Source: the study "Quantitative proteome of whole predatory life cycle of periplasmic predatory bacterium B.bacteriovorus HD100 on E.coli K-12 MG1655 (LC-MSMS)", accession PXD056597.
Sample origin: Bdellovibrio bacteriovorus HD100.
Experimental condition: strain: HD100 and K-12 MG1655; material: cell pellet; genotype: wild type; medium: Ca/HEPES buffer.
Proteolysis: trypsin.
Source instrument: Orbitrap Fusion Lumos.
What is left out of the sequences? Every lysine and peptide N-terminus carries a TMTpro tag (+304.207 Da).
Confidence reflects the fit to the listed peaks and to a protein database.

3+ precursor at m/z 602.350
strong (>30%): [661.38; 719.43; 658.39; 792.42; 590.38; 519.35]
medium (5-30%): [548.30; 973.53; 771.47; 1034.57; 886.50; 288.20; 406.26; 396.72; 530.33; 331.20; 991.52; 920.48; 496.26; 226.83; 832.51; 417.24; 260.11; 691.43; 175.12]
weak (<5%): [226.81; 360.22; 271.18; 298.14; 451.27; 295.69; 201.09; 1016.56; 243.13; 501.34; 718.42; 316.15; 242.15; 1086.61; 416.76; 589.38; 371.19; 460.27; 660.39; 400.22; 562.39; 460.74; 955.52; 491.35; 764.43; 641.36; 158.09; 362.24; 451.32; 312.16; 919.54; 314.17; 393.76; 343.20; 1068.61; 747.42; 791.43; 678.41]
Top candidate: TIAELSDLGALELR
Certainty: 99%
Molecular formula: C73[13C]7H138N18[15N]2O26
Calculated monoisotopic mass: 1804.0267 Da
Bond coverage: 12 of 13
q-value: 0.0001
Protein's organism: Bdellovibrio bacteriovorus
Neutral mass: 1804.028 Da
What each peak is:
y_1: 175.12
y_2: 288.20
y_3: 417.24
y_4: 530.33
y_6: 658.39
y_7: 771.47
y_8: 886.50
y_9: 973.53
y_10: 1086.61
b_1: 406.26
b_2: 519.35
b_3: 590.38
b_4: 719.43
b_5: 832.51
b_6: 919.54
b_7: 1034.57
y_1-17: 158.09
y_2-17: 271.18
y_3-17: 400.22
y_6-17: 641.36
y_9-18: 955.52
y_10-18: 1068.61
b_2-18: 501.34
b_7-18: 1016.56
a_2: 491.35
a_3: 562.39
a_4: 691.43
AE internal: 201.09
LGA internal: 242.15
EL internal: 243.13
LSD-18 internal: 298.14
IAE internal: 314.17
LSD internal: 316.15
GALE internal: 371.19